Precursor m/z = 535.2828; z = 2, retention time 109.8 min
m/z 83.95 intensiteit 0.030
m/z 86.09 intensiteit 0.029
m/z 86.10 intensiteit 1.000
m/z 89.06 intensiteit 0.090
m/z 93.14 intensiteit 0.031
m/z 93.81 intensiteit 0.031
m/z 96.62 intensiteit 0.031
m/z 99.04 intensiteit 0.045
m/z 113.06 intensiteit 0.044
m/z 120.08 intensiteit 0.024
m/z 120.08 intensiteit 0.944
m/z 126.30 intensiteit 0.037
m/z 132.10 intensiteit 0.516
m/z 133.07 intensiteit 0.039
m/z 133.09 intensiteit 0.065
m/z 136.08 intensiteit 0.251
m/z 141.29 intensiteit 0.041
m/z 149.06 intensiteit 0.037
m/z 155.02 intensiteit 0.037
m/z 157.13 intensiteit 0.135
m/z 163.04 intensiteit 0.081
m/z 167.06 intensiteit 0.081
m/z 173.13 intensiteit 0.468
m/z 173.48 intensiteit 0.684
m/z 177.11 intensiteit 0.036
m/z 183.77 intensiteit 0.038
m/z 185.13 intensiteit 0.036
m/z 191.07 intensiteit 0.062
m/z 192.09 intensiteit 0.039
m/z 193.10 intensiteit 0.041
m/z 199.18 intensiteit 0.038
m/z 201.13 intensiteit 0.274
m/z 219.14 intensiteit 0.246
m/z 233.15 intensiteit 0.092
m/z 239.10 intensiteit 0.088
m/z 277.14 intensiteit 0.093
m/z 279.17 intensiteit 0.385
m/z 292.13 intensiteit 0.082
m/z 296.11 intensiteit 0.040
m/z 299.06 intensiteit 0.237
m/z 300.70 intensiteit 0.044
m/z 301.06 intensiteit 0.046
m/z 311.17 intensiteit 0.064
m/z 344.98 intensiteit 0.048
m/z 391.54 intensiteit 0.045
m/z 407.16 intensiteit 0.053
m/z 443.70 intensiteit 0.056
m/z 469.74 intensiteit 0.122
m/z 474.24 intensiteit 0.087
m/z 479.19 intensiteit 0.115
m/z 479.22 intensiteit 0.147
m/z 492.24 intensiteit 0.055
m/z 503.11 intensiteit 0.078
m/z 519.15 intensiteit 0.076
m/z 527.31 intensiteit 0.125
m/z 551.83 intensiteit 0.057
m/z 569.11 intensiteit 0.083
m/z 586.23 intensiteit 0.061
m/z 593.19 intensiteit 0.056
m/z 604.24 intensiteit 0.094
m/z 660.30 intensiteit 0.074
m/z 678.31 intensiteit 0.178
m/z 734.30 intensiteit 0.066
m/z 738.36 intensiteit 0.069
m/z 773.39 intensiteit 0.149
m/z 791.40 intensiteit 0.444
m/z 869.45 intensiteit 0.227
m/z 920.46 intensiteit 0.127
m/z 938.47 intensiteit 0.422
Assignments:
mz,ion
86.10,imm(L/I)
120.08,imm(F)
132.10,y1
173.13,a2
791.40,b8
938.47,b9
279.17,y2
201.13,b2
136.08,imm(Y)
869.45,y8
678.31,b7
773.39,b8-H2O
157.13,int. LA-CO
920.46,b9-H2O
474.24,b5-H2O
292.13,int. AGY
311.17,b4-H2O
407.16,int. GYAD
185.13,int. LA
Candidate peptides:
* SLAGYADIFL: 0.99
Chemical formula: C51H76N10O15 | Theoretical neutral mass: 1068.5492 Da | Precursor mass error: +1.8 ppm | Explained intensity: 59% | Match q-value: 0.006 | Protein: Propionyl-CoA carboxylase beta chain, mitochondrial (PCCB, P05166) | Position in protein: 172-181 | Observed mass: 1068.551 Da | Order not fixed by the main ion series: S1-L2, A3-D7

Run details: The origin of the sample is Homo sapiens. Recorded for this sample: run type: fraction series; strain: SK-N-MC expressing HLA-A*02:01; material: cells; health: Ewing sarcoma; treatment: untreated; extract: HLA class I peptides (bb7.2 immunoprecipitation); fraction: 3. Data were acquired on peptides that had not been treated with a protease. The mass spectrometer was Orbitrap Fusion.